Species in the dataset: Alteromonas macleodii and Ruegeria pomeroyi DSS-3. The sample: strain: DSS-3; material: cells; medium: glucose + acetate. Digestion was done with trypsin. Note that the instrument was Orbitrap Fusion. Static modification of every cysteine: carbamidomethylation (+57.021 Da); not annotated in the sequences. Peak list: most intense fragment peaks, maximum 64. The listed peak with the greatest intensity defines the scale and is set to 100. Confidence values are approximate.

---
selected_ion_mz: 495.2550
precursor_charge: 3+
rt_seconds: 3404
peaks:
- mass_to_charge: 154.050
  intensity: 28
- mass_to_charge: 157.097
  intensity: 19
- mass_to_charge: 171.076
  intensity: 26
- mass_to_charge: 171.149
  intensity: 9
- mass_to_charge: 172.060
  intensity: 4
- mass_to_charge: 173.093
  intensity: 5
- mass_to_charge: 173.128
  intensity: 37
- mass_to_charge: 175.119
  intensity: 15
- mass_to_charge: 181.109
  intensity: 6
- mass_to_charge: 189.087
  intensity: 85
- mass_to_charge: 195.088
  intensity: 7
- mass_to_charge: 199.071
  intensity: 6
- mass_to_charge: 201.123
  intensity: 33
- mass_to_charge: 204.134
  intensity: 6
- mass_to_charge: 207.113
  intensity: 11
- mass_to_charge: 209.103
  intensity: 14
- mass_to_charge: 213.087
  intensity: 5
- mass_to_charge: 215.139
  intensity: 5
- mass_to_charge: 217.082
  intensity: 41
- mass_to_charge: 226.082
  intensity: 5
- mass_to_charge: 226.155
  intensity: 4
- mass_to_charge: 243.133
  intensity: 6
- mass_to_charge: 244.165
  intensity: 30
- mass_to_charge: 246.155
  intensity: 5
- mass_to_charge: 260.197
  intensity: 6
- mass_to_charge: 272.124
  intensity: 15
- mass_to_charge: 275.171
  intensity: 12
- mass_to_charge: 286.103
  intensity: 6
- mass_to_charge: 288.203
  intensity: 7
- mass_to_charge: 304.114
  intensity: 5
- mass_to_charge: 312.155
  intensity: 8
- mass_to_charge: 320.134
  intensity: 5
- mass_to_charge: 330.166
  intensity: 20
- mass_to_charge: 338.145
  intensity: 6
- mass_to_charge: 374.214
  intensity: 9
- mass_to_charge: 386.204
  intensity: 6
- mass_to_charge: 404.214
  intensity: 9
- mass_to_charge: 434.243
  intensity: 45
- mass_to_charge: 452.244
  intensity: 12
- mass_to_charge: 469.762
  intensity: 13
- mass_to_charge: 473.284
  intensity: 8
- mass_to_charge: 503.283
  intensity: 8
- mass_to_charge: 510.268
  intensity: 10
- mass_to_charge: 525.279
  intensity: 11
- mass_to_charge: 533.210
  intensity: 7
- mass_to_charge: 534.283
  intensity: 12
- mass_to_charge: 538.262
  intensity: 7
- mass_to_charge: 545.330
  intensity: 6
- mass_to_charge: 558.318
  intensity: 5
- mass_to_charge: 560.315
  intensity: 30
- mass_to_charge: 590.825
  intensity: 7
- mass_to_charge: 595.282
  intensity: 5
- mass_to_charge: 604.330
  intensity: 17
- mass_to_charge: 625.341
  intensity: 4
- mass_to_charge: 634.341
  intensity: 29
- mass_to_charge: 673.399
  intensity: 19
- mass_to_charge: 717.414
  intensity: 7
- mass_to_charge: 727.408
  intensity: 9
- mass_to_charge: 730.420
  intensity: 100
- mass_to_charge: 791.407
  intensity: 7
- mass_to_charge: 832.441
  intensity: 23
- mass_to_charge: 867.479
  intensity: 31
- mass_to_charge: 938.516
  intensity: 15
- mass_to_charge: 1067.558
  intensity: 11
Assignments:
m/z 173.128: int. SL-28
m/z 175.119: y1
m/z 181.109: int. AH-28
m/z 189.087: a2
m/z 195.088: int. HG
m/z 199.071: b2-18
m/z 201.123: int. SL
m/z 209.103: int. AH
m/z 215.139: int. LE-28
m/z 217.082: b2
m/z 243.133: int. LE
m/z 246.155: y2
m/z 286.103: b3-18
m/z 304.114: b3
m/z 312.155: int. ESL-18
m/z 320.134: int. EAH-18
m/z 330.166: int. ESL
m/z 338.145: int. EAH
m/z 374.214: y3
m/z 386.204: int. SVQA
m/z 434.243: y8^2
m/z 469.762: y9^2
m/z 473.284: y4
m/z 525.279: y10-18^2
m/z 534.283: y10^2
m/z 560.315: y5
m/z 590.825: y11^2
m/z 625.341: y12-18^2
m/z 634.341: y12^2
m/z 673.399: y6
m/z 730.420: y7
m/z 867.479: y8
m/z 938.516: y9
m/z 1067.558: y10
Peptide candidates:
- SESLEAHGLSVQAR - confident
Chemical formula: C61H102N20O23
Precursor error: +0.3 ppm
Matched intensity: 67%
Backbone bonds with an ion: 12 of 13
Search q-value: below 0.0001
Protein: Histidinol dehydrogenase (hisD, Q5LL27)
Organism: Ruegeria pomeroyi
Neutral mass: 1482.743 Da
Stretches of unproven order: S1-E2